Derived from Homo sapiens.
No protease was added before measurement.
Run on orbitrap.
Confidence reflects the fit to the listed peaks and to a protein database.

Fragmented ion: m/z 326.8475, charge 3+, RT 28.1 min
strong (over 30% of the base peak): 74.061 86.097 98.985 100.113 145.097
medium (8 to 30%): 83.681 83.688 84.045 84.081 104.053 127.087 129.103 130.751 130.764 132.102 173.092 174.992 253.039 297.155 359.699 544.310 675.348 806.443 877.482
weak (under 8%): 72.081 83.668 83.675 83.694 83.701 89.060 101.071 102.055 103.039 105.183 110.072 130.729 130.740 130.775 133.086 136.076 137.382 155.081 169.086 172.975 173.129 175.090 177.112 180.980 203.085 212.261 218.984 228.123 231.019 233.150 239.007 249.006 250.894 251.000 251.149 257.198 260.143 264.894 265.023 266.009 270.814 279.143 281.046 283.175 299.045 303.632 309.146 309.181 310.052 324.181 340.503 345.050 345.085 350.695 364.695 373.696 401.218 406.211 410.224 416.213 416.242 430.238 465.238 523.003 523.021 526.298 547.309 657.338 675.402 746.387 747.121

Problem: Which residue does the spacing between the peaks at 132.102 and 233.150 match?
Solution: Delta = 101.048; match: threonine (T) (residue mass 101.048).

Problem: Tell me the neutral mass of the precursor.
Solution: 977.521 Da, which is the difference m/z − 1.00728 multiplied by 3.

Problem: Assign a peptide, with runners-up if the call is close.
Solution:
#1 TAMKKGETL	99%

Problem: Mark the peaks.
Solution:
74.061 a1
84.045 imm. E-H2O
84.081 imm. K-NH3
86.097 imm. L/I
102.055 imm. E
104.053 imm. M
132.102 y1
145.097 a2
155.081 b2-H2O
173.092 b2
175.090 int(AM-CO)
203.085 int(AM)
233.150 y2
257.198 int(KK)
260.143 int(MK)
364.695 b7-H2O++
373.696 b7++
416.213 int(KGET)
430.238 y8-H2O++
547.309 y5
675.402 y6
746.387 b7
806.443 y7
877.482 y8